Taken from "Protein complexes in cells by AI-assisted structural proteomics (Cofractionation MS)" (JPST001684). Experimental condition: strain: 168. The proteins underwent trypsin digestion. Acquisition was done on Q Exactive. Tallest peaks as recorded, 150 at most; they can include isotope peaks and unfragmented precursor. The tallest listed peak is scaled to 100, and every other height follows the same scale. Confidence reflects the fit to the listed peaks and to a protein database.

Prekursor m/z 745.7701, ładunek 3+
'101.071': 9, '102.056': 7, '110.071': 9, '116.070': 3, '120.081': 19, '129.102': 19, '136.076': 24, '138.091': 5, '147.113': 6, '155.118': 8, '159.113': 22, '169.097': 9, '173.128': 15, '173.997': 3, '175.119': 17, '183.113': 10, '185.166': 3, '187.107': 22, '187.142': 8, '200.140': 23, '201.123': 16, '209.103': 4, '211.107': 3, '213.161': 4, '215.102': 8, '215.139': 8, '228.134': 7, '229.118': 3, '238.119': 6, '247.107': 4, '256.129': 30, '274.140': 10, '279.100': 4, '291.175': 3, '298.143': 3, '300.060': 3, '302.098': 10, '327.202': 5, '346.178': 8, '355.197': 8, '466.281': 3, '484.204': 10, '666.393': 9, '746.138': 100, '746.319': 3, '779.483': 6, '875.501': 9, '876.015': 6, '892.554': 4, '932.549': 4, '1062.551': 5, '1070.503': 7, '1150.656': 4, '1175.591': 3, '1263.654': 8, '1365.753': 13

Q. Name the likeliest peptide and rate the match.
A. VSSVLGLTISKEELISIYKR
Certainty: 99%

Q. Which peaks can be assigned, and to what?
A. 102.056 immonium E, 136.076 immonium Y, 159.113 a2, 169.097 b2-H2O, 175.119 y1, 187.107 b2, 256.129 b3-H2O, 274.140 b3, 355.197 b4-H2O, 466.281 y3, 666.393 y5, 779.483 y6, 875.501 y15^2, 892.554 y7, 1150.656 y9, 1365.753 y11

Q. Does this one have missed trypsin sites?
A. Yes, 2: after K11 and K19.